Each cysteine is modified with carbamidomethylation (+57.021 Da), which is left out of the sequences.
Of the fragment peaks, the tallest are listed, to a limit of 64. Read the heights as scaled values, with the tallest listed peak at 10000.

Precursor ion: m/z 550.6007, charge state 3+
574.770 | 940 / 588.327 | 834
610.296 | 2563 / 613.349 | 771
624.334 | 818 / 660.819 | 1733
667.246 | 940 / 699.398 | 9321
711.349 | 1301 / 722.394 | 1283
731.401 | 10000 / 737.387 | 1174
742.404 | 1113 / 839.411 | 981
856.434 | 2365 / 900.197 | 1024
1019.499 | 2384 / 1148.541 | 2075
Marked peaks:
y(4)	613.349
y(6) +NE	856.434
y(7) +Y	1019.499
y(8) +E	1148.541
y(8)^2	574.770
y(9)^2 +A	610.296
y(10)^2 +T	660.819
y(11)^2 +T	711.349
y(6)-NH3	839.411
Best hit: EVTTAEYNEFYRK (99%)
Elemental formula: C74H108N18O25
Calculated mass: 1648.7733 Da
Error: +4.2 ppm
Matched intensity: 36%
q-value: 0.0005
Observed mass: 1648.780 Da

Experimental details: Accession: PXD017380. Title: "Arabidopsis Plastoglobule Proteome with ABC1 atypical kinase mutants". Sample origin: Arabidopsis thaliana. The sample: strain: Col-0; time: 2.5 weeks growth; medium: soil, 16 hour photoperiod. The protein sample was treated with trypsin for digestion. Instrument of acquisition: Q Exactive.